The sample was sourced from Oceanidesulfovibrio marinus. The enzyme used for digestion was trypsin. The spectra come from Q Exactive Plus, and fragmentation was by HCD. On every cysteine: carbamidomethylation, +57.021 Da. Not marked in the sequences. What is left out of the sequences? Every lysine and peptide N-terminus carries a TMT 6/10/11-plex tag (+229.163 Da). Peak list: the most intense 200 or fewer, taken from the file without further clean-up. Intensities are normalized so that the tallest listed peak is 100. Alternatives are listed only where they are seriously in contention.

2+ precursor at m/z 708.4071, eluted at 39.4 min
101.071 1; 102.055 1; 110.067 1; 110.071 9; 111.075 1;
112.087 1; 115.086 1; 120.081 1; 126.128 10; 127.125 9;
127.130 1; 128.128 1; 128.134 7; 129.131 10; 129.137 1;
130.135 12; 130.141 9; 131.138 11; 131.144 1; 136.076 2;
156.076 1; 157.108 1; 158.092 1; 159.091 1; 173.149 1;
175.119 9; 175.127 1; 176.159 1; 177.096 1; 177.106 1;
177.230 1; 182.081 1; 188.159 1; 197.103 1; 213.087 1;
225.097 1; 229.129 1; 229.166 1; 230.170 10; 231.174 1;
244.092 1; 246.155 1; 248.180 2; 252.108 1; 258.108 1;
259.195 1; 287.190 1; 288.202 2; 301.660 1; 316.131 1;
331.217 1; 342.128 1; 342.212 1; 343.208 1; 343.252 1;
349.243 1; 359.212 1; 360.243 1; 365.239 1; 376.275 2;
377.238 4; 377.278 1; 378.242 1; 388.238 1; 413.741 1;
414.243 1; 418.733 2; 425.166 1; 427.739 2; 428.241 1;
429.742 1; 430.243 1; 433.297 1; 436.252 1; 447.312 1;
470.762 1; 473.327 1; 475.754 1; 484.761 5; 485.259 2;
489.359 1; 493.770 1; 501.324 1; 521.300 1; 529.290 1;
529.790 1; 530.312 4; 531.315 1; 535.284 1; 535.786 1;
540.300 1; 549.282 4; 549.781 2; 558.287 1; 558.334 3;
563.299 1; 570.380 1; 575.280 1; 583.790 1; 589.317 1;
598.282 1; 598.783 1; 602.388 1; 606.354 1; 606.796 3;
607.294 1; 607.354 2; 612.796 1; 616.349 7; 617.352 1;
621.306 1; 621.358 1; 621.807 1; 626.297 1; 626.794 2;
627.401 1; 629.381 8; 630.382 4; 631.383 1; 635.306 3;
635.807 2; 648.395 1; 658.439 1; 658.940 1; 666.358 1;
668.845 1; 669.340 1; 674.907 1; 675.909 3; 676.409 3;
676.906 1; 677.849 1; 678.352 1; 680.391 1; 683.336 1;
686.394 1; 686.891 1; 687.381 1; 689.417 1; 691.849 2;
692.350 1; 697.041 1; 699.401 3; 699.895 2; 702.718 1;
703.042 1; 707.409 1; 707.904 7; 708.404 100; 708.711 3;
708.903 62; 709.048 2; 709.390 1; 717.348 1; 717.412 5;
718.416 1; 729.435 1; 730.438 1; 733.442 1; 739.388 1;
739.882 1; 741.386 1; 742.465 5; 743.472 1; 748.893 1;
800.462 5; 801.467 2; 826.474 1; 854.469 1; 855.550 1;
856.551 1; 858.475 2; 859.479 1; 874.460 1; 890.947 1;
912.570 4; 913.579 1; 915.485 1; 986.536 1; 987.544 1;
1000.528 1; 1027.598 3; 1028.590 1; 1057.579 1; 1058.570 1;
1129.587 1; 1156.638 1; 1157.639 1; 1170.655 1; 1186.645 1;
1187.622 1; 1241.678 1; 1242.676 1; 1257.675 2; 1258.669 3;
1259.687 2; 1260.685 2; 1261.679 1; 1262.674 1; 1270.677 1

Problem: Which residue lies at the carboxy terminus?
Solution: It is arginine (R).

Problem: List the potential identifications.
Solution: GTLDIEQALAR [99%]

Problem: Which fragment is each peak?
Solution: precursor++ (708.404); precursor++ isotope (708.903); tag reporter (130.135); tag reporter (131.138); tag reporter (129.131); tag reporter (126.128); intact tag (230.170); tag reporter (130.141); tag reporter (127.125); y1 (175.119); tag reporter (128.134); b4 (616.349); y7 (800.462); precursor-H2O++ (699.401); y5 (558.334); b6 (858.475); y7 isotope (801.467); b5 (729.435); b8 (1057.579); y2-NH3 (229.129); b4 isotope (617.352); y1-NH3 (158.092); tag reporter (129.137); b10 (1241.678); b3 (501.324); b1 (287.190); b6 isotope (859.479); b2 (388.238); tag reporter (128.128); Q immonium (101.071); tag reporter (127.130); y8 (915.485); E immonium (102.055); R-NH3 immonium (112.087); y6 (687.381); b9 (1170.655); a3 (473.327); b7 isotope (987.544); b7 (986.536); intact tag isotope (231.174); tag reporter (131.144); a2 (360.243); y3-NH3 (342.212); b10 isotope (1242.676); y1-H2O (157.108); b5 isotope (730.438); y2 (246.155); a1 (259.195)

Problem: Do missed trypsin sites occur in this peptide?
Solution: None were missed.

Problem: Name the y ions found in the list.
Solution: y1, y2, y5, y6, y7 and y8.

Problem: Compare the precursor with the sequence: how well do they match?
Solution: A theoretical m/z of 708.4064 puts the error at +1.0 ppm.

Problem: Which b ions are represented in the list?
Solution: b1, b2, b3, b4, b5, b6, b7, b8, b9 and b10.